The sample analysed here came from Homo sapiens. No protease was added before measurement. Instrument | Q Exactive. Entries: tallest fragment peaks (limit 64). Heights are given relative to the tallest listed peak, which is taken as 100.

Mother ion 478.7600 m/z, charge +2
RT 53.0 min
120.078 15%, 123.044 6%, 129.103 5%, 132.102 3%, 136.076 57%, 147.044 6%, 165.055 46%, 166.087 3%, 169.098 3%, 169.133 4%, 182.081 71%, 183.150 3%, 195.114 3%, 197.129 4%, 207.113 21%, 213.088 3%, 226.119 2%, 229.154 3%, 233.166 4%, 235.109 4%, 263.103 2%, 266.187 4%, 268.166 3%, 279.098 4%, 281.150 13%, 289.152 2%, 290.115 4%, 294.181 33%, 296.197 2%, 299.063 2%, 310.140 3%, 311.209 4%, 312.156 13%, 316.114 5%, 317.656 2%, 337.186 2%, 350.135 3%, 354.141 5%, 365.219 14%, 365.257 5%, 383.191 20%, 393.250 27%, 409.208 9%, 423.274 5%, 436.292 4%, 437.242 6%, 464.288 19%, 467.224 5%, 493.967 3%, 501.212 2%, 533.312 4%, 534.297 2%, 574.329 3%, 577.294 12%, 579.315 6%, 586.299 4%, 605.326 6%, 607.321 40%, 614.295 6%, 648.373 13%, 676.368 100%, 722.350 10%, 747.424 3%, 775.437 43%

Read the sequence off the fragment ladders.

For precursor m/z 478.7600 and charge 2+: neutral mass 955.505 Da.

Beginning at water plus a proton (19.018), read the y ions from the C-terminus:
y1 182.081: +163.063 = Y
y2 281.150: +99.069 = V
y(n) 574.329: +293.179 = a gap (could be H + R, in either order)
Difference between MH+ and the last y ion: 382.18 = a stretch that the mass alone does not identify

Reading the b ions from the N-terminus, with a proton (1.007) as the start:
b2 169.098: +168.091 = a gap (could be A + P, in either order)
b3 268.166: +99.068 = V
b4 383.191: +115.025 = D
b6 577.294: +194.103 = maybe P + P
b7 676.368: +99.074 = V
b8 775.437: +99.069 = V
Going from the last b ion to the whole peptide (MH+ minus water): 163.07 = Y

The steps fix <gap 168.091>VD<gap 194.103>VVY, where a mass stands for residues that they leave open.

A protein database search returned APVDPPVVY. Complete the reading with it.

Gap 168.091 -> AP (168.090)
Gap 194.103 -> PP (194.106)
Total: 955.501 Da calculated, 955.505 Da from the precursor.

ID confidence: very strong, 99%
Fragment assignments:
676.368,b7
182.081,y1
136.076,imm. Y
775.437,b8
294.181,internal PPV
393.250,internal PPVV
383.191,b4
648.373,a7
312.156,internal PVD
281.150,y2
577.294,b6
409.208,internal PVDP
605.326,internal PVDPPV
169.133,internal PV-CO
197.129,internal PV
169.098,b2
574.329,y5
268.166,b3
310.140,internal DPP
213.088,internal DP
195.114,internal PP
296.197,internal PVV